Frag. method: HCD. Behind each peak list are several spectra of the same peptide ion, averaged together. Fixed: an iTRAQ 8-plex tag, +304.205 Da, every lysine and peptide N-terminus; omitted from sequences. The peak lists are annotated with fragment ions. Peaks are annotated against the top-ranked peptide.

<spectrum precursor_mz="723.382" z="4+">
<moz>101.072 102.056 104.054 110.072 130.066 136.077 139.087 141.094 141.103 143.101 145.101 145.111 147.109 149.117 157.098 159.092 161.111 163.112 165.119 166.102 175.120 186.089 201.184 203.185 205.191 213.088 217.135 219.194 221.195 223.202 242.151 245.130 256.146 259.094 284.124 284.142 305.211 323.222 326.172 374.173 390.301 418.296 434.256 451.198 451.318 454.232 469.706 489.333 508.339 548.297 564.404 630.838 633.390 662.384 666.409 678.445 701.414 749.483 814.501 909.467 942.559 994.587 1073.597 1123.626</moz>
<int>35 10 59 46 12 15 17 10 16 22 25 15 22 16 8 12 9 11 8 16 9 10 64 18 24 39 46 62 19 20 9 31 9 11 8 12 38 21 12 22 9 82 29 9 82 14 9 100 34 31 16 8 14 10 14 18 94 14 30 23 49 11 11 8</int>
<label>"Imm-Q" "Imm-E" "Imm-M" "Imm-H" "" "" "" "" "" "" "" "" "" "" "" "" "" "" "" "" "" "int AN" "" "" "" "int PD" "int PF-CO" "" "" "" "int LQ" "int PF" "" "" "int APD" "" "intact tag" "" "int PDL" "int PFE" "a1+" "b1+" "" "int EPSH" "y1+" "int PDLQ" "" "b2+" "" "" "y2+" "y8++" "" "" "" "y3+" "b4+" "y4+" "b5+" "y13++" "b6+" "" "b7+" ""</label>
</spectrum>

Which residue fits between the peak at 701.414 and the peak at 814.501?
The distance between the peaks is 113.087, which fits the residue mass of leucine or isoleucine (L/I), 113.084.

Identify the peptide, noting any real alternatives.
IAPDLQMPFEPSHENMANLK
Posterior probability: 0.99

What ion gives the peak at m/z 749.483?
m/z 749.483 is y4+: the last 4 residues (ANLK), charge 1+.

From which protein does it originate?
Pyrimidine/purine nucleotide 5'-monophosphate nucleosidase (ppnN, P0ADR8), residues 355 to 374.

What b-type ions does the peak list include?
b1, b2, b4, b5, b6 and b7.